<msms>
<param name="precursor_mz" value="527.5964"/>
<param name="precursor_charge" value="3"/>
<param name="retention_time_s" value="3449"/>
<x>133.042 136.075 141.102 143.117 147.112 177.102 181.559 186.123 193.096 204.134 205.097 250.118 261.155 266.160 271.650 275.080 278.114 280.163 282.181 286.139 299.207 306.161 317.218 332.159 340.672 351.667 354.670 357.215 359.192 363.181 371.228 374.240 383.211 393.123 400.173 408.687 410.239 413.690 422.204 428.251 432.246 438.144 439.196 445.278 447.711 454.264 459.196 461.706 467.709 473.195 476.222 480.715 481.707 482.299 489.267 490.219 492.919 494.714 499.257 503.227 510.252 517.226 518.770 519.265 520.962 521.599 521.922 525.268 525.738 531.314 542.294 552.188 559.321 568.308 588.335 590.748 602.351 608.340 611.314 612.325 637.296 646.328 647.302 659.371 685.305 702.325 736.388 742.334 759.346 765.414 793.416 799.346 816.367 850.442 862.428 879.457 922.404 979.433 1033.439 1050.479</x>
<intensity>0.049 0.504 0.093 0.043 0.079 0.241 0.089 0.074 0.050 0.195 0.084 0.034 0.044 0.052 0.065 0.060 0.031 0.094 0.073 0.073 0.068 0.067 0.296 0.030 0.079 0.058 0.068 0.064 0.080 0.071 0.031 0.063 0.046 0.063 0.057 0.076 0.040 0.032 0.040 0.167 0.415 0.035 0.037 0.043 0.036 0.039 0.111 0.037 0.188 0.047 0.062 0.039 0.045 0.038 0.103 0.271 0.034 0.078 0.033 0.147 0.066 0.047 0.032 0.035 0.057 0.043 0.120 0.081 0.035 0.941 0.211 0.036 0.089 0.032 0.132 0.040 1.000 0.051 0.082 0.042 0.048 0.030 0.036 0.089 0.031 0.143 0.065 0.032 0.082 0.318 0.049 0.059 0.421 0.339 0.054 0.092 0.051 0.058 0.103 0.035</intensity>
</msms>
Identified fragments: C(cam) immonium = 133.042, Y immonium = 136.075, b2-H2O^2+ = 141.102, y1 = 147.112, b1 = 186.123, y2 = 204.134, int NY-CO = 250.118, y5^2+ = 266.160, b4^2+ = 271.650, int NC[Carbamidomethyl] = 275.080, int NY = 278.114, b2-NH3 = 282.181, int AVD = 286.139, b2 = 299.207, y3 = 317.218, b5^2+ = 351.667, y7^2+ = 383.211, b6-NH3^2+ = 400.173, b6^2+ = 408.687, b3-H2O = 410.239, b3 = 428.251, y4 = 432.246, int C[Carbamidomethyl]NY = 438.144, b7-NH3^2+ = 481.707, b7^2+ = 490.219, b8-NH3^2+ = 517.226, precursor-NH3^3+ = 521.922, b4-NH3 = 525.268, b8^2+ = 525.738, y5 = 531.314, b4 = 542.294, int NC[Carbamidomethyl]NY = 552.188, y6 = 602.351, b5 = 702.325, y7 = 765.414, b6-NH3 = 799.346, b6 = 816.367, y8-NH3 = 862.428, y8 = 879.457, b7 = 979.433, b8-NH3 = 1033.439
Peptide matches:
1. [Carbamidomethyl]-KLENC[Carbamidomethyl]NYAVDLGK	possible, 55%
2. K[Carbamidomethyl]LENC[Carbamidomethyl]NYAVDLGK	unlikely, 30%
Source protein: Plastin-2 (Lcp1, Q61233)
Residues: 456-468

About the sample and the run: The sample originates from Mus musculus. Recorded for this sample: strain: immortalized bone-marrow-derived macrophages (iBMDM); material: cells; genotype: wild type; treatment: Pam3CSK4 priming then transfected Kdo2-lipid A (double stimulation); time: 6 h priming then 24 h transfection. Digestion of the proteins employed trypsin. Tandem mass spectra were obtained on LTQ Orbitrap Elite by means of HCD fragmentation.